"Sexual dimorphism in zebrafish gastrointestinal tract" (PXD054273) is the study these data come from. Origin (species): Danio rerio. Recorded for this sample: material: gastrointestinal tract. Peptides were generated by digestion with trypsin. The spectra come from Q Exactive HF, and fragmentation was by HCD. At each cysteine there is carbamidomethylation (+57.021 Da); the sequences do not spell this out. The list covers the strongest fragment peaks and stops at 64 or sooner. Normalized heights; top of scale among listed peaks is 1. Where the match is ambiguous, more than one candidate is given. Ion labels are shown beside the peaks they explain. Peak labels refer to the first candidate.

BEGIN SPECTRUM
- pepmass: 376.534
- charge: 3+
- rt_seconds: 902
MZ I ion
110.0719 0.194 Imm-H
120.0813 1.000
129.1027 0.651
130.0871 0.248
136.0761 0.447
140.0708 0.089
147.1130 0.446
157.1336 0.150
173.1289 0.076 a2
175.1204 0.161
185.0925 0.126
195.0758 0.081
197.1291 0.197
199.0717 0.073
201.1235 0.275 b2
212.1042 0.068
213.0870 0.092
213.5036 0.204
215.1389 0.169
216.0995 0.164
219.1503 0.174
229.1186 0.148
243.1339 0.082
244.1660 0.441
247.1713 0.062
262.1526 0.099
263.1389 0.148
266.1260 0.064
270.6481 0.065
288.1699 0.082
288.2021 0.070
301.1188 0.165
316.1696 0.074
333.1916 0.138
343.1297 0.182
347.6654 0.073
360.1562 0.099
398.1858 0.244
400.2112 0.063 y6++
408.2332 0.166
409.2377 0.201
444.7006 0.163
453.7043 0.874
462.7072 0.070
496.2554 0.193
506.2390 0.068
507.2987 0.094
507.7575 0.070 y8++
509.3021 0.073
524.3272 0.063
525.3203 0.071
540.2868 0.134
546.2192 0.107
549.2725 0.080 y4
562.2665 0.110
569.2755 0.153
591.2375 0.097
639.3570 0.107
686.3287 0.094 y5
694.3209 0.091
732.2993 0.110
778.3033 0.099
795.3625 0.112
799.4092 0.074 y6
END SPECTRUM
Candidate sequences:
  LSQLHCEKL (prob. 0.80)
Observed mass: 1126.580 Da